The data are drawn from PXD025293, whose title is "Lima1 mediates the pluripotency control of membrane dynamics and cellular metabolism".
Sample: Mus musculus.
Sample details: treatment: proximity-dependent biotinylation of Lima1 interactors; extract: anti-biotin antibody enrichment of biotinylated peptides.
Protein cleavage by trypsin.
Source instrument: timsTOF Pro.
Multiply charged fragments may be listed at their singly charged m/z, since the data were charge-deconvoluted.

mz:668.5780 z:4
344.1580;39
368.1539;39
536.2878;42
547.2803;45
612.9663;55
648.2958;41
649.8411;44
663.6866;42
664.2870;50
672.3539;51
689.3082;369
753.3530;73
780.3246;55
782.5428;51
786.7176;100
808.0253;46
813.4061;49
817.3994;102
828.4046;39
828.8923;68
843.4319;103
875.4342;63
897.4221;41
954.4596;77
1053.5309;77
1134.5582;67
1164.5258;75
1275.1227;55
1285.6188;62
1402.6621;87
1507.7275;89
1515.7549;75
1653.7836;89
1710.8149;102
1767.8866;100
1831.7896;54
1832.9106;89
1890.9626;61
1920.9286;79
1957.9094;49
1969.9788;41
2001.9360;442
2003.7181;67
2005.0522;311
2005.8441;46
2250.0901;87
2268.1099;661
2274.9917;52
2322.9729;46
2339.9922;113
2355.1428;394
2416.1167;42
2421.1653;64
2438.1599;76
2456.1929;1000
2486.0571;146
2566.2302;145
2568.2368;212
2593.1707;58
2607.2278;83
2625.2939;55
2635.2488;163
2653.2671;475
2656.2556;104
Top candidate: SQTSPNSHFAVLWYVHKPSDADGK
Posterior probability: 0.99
Molecular formula: C120H175N33O37
Intensity explained: 44%
Cleavages seen: 12 of 23
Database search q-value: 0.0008
Source protein: Immunoglobulin superfamily member 3 (Igsf3, Q6ZQA6)
Neutral mass: 2670.283 Da
Labelled peaks:
344.1580;39 = n/a
368.1539;39 = n/a
536.2878;42 = n/a
547.2803;45 = n/a
612.9663;55 = n/a
648.2958;41 = n/a
649.8411;44 = n/a
663.6866;42 = n/a
664.2870;50 = n/a
672.3539;51 = n/a
689.3082;369 = y7
753.3530;73 = n/a
780.3246;55 = n/a
782.5428;51 = n/a
786.7176;100 = n/a
808.0253;46 = n/a
813.4061;49 = n/a
817.3994;102 = y8
828.4046;39 = n/a
828.8923;68 = n/a
843.4319;103 = y15++
875.4342;63 = n/a
897.4221;41 = n/a
954.4596;77 = y9
1053.5309;77 = y10
1134.5582;67 = y20++
1164.5258;75 = n/a
1275.1227;55 = n/a
1285.6188;62 = n/a
1402.6621;87 = y12
1507.7275;89 = n/a
1515.7549;75 = y13
1653.7836;89 = n/a
1710.8149;102 = n/a
1767.8866;100 = n/a
1831.7896;54 = n/a
1832.9106;89 = y16
1890.9626;61 = n/a
1920.9286;79 = n/a
1957.9094;49 = n/a
1969.9788;41 = y17
2001.9360;442 = n/a
2003.7181;67 = n/a
2005.0522;311 = n/a
2005.8441;46 = n/a
2250.0901;87 = y20-H2O
2268.1099;661 = y20
2274.9917;52 = n/a
2322.9729;46 = n/a
2339.9922;113 = n/a
2355.1428;394 = y21
2416.1167;42 = n/a
2421.1653;64 = n/a
2438.1599;76 = y22-H2O
2456.1929;1000 = y22
2486.0571;146 = n/a
2566.2302;145 = y23-H2O
2568.2368;212 = n/a
2593.1707;58 = n/a
2607.2278;83 = n/a
2625.2939;55 = n/a
2635.2488;163 = n/a
2653.2671;475 = n/a
2656.2556;104 = n/a